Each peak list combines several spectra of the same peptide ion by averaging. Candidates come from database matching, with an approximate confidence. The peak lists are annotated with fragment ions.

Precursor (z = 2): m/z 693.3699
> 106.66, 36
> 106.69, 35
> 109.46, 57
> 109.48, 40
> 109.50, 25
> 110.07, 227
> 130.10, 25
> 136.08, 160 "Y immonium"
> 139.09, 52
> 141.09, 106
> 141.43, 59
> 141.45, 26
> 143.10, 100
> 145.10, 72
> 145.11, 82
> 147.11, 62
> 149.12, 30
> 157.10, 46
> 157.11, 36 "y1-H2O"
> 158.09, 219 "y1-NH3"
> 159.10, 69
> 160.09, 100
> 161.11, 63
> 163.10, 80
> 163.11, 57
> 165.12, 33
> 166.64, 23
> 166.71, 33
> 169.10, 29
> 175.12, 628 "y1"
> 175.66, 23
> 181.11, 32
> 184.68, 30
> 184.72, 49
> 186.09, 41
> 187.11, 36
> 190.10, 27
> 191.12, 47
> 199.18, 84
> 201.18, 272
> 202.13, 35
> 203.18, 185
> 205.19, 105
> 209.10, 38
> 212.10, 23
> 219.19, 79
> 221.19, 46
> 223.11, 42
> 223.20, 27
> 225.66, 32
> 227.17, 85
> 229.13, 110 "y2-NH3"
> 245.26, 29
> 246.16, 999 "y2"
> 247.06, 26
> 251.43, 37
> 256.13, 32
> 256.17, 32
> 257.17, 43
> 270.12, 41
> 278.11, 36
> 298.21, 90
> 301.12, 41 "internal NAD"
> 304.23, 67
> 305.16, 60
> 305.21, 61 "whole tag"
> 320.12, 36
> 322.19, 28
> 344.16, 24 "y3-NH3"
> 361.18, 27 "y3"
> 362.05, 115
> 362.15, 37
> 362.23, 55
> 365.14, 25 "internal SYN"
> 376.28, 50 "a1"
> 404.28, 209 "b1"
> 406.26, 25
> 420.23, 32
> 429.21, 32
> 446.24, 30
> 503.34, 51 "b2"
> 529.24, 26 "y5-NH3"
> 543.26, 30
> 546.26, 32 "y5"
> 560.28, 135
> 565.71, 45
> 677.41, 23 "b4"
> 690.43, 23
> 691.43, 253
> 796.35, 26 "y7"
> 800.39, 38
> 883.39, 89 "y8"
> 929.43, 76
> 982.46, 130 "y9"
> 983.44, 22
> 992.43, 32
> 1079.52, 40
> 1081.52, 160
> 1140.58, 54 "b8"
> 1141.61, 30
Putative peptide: [iTRAQ8plex]-VVSSYNADAR
Certainty: near certain
Formula: C52[13C]7H96N17[15N]O20
Monoisotopic mass: 1384.7253 Da
From protein: Puromycin-sensitive aminopeptidase (MPA1, Q8H0S9)
Location: 454-463
Protein's organism: Arabidopsis thaliana
Residues whose order the peaks leave open: N6-A7

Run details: Species: Arabidopsis thaliana. Note that fragmentation was by HCD.